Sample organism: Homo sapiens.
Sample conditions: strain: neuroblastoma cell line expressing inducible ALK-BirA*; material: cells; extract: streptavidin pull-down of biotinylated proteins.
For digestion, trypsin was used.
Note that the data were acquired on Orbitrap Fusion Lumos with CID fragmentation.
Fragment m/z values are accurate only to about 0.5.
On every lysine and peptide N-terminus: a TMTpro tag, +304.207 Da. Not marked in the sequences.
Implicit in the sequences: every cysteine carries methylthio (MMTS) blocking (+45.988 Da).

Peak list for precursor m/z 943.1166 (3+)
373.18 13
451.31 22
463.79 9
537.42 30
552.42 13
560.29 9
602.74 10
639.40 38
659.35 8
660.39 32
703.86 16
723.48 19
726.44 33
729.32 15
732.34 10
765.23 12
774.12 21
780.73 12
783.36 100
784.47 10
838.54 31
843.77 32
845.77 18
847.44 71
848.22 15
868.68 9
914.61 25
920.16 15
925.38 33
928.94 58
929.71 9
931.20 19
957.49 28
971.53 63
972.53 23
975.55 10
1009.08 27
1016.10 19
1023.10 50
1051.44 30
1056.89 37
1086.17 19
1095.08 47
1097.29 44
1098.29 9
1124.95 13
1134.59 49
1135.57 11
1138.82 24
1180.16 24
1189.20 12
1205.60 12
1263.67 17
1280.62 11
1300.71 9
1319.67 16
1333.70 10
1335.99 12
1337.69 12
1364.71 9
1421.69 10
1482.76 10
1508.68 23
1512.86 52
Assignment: VSTHSQEMDSGTEYGMGSSTK - secure
Mods: only the fixed ones
Calculated monoisotopic mass: 2826.3297 Da
Error: -0.6 ppm
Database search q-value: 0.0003
Species: Homo sapiens
Neutral mass: 2826.328 Da
Order not fixed by the main ion series: V1-H4, S5-E7
Assignments: y1 (451.31); b7++ (537.42); y2 (552.42); b8++ (602.74); y3 (639.40); b9++ (660.39); b10++ (703.86); b11-H2O++ (723.48); y4 (726.44); b4 (729.32); b11++ (732.34); y5 (783.36); y5 isotope (784.47); b13-H2O++ (838.54); b13++ (847.44); y6 (914.61); b14-H2O++ (920.16); b14++ (928.94); b15++ (957.49); y7 (971.53); y7 isotope (972.53); b16++ (1023.10); b17++ (1051.44); b18-H2O++ (1086.17); b18++ (1095.08); y8 (1134.59); y8 isotope (1135.57); b19++ (1138.82); b20-H2O++ (1180.16); b20++ (1189.20); y9 (1263.67); b9 (1319.67); y10 (1364.71); y11 (1421.69); y12 (1508.68)